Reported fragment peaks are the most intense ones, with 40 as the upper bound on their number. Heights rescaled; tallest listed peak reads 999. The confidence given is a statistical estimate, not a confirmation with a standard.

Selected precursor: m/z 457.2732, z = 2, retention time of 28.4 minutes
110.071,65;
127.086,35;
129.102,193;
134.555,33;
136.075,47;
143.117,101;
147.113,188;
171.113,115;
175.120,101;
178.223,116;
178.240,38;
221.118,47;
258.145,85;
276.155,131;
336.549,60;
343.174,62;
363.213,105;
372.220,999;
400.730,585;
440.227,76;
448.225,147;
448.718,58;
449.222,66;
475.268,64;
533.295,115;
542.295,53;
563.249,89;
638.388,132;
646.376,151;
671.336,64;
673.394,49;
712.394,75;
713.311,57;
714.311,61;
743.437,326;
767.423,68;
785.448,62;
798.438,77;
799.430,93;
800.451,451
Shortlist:
- LGPLKEEK 0.99
PTMs: none
Monoisotopic mass: 912.5280 Da
Precursor mass error: +4.2 ppm
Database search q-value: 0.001
Interpreted peaks:
* 147.113 = y1
* 276.155 = y2
* 533.295 = y4
* 646.376 = y5
* 743.437 = y6
* 372.220 = y6++
* 800.451 = y7
* 400.730 = y7++
* 171.113 = b2
* 638.388 = b6
* 767.423 = b7
* 129.102 = y1-H2O
* 258.145 = y2-H2O
* 363.213 = y6-H2O++
* 143.117 = a2

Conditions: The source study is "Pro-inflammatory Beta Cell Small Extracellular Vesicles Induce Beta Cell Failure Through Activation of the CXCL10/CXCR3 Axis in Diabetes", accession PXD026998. The specimen is from Mus musculus. Sample details: strain: MIN6; material: small extracellular vesicles from beta cells. Proteolysis was carried out with trypsin. Spectra were acquired by HCD fragmentation; the instrument was Orbitrap Fusion Lumos.